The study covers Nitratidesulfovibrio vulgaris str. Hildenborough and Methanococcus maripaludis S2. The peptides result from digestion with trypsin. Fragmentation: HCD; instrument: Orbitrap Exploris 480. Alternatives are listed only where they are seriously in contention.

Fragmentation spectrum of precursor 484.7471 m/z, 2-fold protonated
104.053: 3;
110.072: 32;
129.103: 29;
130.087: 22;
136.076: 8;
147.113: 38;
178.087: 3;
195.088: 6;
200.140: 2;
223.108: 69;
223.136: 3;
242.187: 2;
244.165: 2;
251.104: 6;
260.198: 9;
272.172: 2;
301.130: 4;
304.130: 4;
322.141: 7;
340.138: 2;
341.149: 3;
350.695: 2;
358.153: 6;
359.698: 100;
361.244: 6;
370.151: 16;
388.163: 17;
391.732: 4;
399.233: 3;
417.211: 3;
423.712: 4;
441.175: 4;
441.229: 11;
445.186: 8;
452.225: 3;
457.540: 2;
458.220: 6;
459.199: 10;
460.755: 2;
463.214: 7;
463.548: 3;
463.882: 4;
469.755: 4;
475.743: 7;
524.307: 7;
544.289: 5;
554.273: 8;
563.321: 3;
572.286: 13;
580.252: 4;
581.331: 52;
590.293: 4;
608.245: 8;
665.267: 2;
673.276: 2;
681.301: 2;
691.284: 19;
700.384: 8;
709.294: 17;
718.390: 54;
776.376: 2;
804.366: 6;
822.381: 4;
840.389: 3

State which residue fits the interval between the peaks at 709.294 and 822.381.
The observed gap, 113.087, agrees with the residue mass of leucine or isoleucine (L/I), 113.084.

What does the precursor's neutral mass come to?
967.480 Da, i.e. (m/z − 1.00728) × 2.

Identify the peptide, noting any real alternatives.
SYHGYTLK
How sure: 99%
Other possibilities: -

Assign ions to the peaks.
110.072	immonium H
129.103	y1-H2O
130.087	y1-NH3
136.076	immonium Y
147.113	y1
195.088	int HG
223.108	a2
242.187	y2-H2O
251.104	b2
260.198	y2
301.130	int YH
304.130	int GYT-H2O
322.141	int GYT
350.695	y6-H2O++
358.153	int YHG
359.698	y6++
361.244	y3
370.151	b3-H2O
388.163	b3
441.229	y7++
445.186	b4
459.199	int HGYT
475.743	parent-H2O++
524.307	y4
563.321	y5-H2O
580.252	a5
581.331	y5
608.245	b5
681.301	a6
691.284	b6-H2O
700.384	y6-H2O
709.294	b6
718.390	y6
804.366	b7-H2O
822.381	b7

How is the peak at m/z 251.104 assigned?
m/z 251.104 represents b2, namely the first 2 residues (SY), charge 1+.

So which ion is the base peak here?
The peak at m/z 359.698 is assigned to y6++, which represents the last 6 residues (HGYTLK), charge 2+.

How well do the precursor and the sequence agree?
Using the theoretical m/z of 484.7454, one obtains an error of +3.4 ppm.